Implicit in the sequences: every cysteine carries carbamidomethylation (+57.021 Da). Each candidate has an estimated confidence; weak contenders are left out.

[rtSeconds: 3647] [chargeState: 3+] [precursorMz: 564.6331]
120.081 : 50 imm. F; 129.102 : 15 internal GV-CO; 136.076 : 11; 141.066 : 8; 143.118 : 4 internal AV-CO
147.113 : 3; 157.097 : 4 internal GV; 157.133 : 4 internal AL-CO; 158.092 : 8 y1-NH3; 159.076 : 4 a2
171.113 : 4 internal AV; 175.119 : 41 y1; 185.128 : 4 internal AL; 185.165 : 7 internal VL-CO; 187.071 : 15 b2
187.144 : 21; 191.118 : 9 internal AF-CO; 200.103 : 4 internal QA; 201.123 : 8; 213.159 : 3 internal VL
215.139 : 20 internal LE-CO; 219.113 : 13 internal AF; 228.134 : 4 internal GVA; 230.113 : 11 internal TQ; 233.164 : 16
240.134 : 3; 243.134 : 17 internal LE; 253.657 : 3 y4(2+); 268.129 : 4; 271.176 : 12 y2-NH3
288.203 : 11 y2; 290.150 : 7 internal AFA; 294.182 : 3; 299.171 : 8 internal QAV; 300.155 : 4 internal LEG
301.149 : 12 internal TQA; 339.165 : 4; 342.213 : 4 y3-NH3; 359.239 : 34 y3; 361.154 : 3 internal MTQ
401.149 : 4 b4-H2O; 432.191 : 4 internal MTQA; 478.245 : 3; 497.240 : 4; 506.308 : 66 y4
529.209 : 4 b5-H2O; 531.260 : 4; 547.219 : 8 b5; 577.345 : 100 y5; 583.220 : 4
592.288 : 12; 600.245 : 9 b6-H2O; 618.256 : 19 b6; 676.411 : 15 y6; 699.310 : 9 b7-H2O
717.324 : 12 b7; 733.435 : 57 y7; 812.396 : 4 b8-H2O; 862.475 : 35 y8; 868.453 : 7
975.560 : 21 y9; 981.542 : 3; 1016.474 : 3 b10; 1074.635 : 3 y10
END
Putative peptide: ADMTQAVLEGVAFALR (prob. 99%)
Modified residues: none
Error: +3.7 ppm
Bonds covered: 12 of 15
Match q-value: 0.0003
Source protein: Xylulose kinase (xylB, A0A173U5Q5)
Location: 361-376
Observed mass: 1690.877 Da

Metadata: Protease for the digest: trypsin. Fragment spectra were generated by HCD and measured on Q Exactive.